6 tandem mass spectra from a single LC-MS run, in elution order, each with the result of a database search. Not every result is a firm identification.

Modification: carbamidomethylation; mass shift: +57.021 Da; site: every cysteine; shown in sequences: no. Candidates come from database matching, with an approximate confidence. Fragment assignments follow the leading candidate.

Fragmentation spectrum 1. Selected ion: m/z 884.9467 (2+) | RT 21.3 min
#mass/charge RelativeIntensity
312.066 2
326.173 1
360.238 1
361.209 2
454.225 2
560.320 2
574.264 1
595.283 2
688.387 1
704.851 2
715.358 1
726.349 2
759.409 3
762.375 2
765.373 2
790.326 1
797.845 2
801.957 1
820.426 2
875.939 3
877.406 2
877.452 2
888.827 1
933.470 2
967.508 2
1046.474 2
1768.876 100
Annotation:
  326.173 b3-H2O
  360.238 y3
  454.225 b4-H2O
  560.320 y5
  688.387 y6
  704.851 y13-NH3 2+
  759.409 y7
  820.426 y15 2+
  875.939 prec-H2O 2+
  967.508 y9
Proposed sequence: ETLQACVAHAQEAGRK
Est. probability: 0.90
Modifications: only the fixed ones
Stretches of unproven order: T2-V7, A8-H9, E12-A13, G14-K16

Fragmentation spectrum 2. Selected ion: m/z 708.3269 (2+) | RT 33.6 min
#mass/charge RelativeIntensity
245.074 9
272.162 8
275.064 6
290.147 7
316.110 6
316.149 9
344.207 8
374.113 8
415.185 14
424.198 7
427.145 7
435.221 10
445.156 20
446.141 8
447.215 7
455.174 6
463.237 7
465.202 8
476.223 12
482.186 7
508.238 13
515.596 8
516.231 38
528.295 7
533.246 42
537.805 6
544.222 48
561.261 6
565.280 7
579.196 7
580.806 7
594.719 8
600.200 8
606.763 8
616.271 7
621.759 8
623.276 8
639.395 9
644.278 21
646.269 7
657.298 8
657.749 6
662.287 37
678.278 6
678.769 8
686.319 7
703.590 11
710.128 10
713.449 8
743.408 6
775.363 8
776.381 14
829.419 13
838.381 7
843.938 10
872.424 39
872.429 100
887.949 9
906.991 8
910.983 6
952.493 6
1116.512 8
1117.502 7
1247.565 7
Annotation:
  272.162 a3
  290.147 y2
  415.185 b4
  445.156 internal-AEDE
  476.223 y3
  516.231 a5
  533.246 y4
  544.222 b5
  623.276 y10 2+
  644.278 y5-H2O
  662.287 y5
  775.363 y6
  872.424 y7
  1116.512 y9
Proposed sequence: VAEDEPLEGWDR
Est. probability: 0.99
Modifications: none
Stretches of unproven order: V1-A2, D11-R12

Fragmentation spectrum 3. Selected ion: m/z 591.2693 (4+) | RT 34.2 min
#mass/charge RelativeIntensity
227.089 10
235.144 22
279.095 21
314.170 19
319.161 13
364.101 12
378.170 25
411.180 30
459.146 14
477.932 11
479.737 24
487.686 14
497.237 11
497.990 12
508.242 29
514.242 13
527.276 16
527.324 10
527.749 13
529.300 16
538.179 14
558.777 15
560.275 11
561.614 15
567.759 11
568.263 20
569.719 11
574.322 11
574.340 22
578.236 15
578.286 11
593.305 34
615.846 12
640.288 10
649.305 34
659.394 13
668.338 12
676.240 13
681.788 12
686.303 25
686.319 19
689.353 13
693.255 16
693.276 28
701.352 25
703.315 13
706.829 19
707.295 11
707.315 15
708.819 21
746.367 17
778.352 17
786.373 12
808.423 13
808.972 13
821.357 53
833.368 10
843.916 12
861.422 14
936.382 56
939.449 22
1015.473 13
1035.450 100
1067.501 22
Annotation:
  314.170 internal-VVD
  411.180 y6 2+
  567.759 y9 2+
  578.236 y4
  640.288 y10-H2O 2+
  649.305 y10 2+
  676.240 y5-NH3
  686.303 b6-H2O
  693.255 y5
  821.357 y6
  833.368 b7-H2O
  936.382 y7
  1035.450 y8
Proposed sequence: ETKEESFVDYVVDKDECNR
Est. probability: 0.90
Modifications: only the fixed ones
Stretches of unproven order: E1-D9, E16-R19

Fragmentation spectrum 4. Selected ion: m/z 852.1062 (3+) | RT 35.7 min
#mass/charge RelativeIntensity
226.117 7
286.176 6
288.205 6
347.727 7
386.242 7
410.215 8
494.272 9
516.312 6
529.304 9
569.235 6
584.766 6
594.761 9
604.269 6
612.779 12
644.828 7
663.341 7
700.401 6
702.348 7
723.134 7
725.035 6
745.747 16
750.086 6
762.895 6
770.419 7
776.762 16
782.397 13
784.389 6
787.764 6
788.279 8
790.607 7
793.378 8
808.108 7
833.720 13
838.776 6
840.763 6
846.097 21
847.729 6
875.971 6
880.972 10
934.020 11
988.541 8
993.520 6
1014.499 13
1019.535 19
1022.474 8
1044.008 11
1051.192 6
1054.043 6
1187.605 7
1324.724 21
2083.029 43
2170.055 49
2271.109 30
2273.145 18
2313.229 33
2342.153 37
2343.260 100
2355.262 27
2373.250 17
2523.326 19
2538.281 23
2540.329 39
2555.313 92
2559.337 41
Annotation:
  286.176 internal-LAT
  494.272 y9 2+
  516.312 y5
  529.304 b6
  663.341 y6
  762.895 y14 2+
  784.389 b15 2+
  846.097 prec-H2O 3+
  875.971 y16 2+
  1187.605 y11
  2083.029 y19
  2170.055 y20
  2271.109 y21
  2342.153 y22
Proposed sequence: VLATSGCDLLTVHAEPQVM[+15.9949]QAAVK
Est. probability: 0.90
Modifications: oxidation on M19
Stretches of unproven order: V1-L2, C7-D8, T11-H13, A14-E15, P16-V18, Q20-K24

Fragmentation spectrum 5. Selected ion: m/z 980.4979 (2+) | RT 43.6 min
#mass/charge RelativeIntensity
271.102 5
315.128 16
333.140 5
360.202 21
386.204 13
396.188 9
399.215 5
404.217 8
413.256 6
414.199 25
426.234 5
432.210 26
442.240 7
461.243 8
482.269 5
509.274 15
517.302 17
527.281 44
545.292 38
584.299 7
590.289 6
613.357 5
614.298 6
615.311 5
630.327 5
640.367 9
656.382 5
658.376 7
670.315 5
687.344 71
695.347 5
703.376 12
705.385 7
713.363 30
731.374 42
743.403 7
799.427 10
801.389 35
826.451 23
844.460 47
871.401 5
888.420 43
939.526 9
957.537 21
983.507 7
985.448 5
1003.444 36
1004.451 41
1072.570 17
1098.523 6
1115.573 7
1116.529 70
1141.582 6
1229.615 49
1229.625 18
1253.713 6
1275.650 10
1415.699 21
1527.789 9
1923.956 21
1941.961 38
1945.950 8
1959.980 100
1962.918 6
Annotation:
  315.128 b4-H2O
  333.140 b4
  360.202 y3
  404.217 a5
  413.256 internal-LWL
  414.199 b5-H2O
  432.210 b5
  461.243 y4
  517.302 a6
  527.281 b6-H2O
  545.292 b6
  590.289 y5
  615.311 y11 2+
  670.315 y6-NH3
  687.344 y6
  703.376 a7
  713.363 b7-H2O
  731.374 b7
  801.389 y7
  826.451 b8-H2O
  844.460 b8
  871.401 y8-NH3
  888.420 y8
  939.526 b9-H2O
  957.537 b9
  985.448 y9-H2O
  1003.444 y9
  1004.451 y9 isotope
  1072.570 b10
  1098.523 y10-H2O
  1116.529 y10
  1141.582 b11-H2O
  1229.615 y11
  1415.699 y12
  1959.980 prec
Proposed sequence: TSGSVLWLLDSNPETNAR
Est. probability: 0.99
Modifications: none
Stretches of unproven order: T1-S4, N16-R18

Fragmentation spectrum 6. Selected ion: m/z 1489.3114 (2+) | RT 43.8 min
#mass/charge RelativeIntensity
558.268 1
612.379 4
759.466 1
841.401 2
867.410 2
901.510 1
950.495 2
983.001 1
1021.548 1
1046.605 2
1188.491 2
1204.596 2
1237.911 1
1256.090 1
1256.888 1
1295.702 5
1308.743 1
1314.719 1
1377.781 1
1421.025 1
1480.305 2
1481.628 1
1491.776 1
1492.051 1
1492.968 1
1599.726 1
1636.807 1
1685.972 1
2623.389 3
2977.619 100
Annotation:
  612.379 y6
  759.466 y7
  950.495 b10-H2O
  1480.305 prec-H2O 2+
  2623.389 y25
  2977.619 prec
Proposed sequence: AVLAPGTQTENLVPVQTVNTNAFPVAGIR
Est. probability: 0.60
Also possible: another sequence or form, probability 0.40

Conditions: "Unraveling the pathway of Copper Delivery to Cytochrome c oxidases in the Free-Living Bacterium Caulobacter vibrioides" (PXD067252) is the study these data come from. Origin (species): Caulobacter vibrioides NA1000. Sample conditions: strain: NA1000; material: whole cells. Proteolysis: trypsin. Spectrometer: timsTOF Pro.